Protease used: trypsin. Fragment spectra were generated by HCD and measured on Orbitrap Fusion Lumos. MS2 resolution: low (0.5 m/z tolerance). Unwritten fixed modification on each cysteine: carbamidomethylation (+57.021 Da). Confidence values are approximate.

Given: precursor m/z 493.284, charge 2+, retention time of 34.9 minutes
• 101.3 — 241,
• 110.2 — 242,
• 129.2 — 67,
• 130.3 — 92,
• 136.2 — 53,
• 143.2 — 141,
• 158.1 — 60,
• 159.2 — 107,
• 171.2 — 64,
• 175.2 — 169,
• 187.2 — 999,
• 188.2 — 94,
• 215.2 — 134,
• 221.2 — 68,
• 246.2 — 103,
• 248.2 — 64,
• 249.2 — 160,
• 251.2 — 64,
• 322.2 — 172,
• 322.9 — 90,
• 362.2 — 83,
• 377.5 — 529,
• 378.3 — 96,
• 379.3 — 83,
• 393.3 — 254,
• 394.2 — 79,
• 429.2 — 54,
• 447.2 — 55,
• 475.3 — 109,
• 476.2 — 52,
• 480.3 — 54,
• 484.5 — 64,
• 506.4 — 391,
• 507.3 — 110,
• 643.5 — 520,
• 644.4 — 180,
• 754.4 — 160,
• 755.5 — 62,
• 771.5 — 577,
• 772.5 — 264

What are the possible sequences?
TIQHLFAR (99%)

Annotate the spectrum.
- 110.2: immonium H
- 158.1: y(1)-NH3
- 175.2: y(1)
- 187.2: a(2)
- 215.2: b(2)
- 246.2: y(2)
- 322.2: y(5)²⁺
- 393.3: y(3)
- 394.2: y(3) M+1
- 480.3: b(4)
- 484.5: precursor-H2O²⁺
- 506.4: y(4)
- 507.3: y(4) M+1
- 643.5: y(5)
- 644.4: y(5) M+1
- 754.4: y(6)-NH3
- 755.5: y(6)-NH3 M+1
- 771.5: y(6)
- 772.5: y(6) M+1